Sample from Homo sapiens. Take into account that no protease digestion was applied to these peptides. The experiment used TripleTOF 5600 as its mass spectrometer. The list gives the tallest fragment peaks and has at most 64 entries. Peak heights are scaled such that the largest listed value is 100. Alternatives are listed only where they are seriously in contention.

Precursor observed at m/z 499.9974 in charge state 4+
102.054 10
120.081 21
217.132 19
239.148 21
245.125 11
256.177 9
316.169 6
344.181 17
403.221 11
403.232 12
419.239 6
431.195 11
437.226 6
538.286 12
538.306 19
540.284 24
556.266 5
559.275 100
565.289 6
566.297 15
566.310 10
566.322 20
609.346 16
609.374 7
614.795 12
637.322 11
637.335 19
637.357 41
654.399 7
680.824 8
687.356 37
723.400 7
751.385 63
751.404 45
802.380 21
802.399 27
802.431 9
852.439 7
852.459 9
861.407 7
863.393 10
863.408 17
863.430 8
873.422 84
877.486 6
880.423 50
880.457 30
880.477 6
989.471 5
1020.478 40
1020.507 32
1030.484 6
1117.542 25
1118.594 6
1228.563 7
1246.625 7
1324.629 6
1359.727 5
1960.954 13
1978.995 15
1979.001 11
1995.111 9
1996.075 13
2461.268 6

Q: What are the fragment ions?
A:
ion	m/z
y3 +RVE	403.23
y4 +H	540.28
y5 +F	687.36
y5^2	344.18
y6 +D	802.38
y7 +A	873.42
y8 +F	1020.48
y9 +P	1117.54
y9^2	559.28
y11^2 +NE	680.82
b2 +VR	256.18
b3 +Y	419.24
b4 +F	566.31
b5 +A	637.34
b6 +N	751.39
b7 +E	880.42
y10-H2O	1228.56
y10-H2O^2	614.80
b2-NH3	239.15
b2-NH3^2	120.08
b7-NH3	863.41
a5	609.35
a7	852.44
internal PFAD	431.20
imm. E	102.05

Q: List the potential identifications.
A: VRYFANEPFADFHRVE
Reliability: secure

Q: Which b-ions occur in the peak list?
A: b2, b3, b4, b5, b6 and b7.

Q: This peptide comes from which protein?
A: Sortilin-related receptor (SORL1, Q92673), residues 403 to 418.

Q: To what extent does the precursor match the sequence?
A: The error is +0.7 ppm, given a calculated m/z of 499.9971.

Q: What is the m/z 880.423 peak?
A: m/z 880.423 is b7: the first 7 residues (VRYFANE), charge 1+.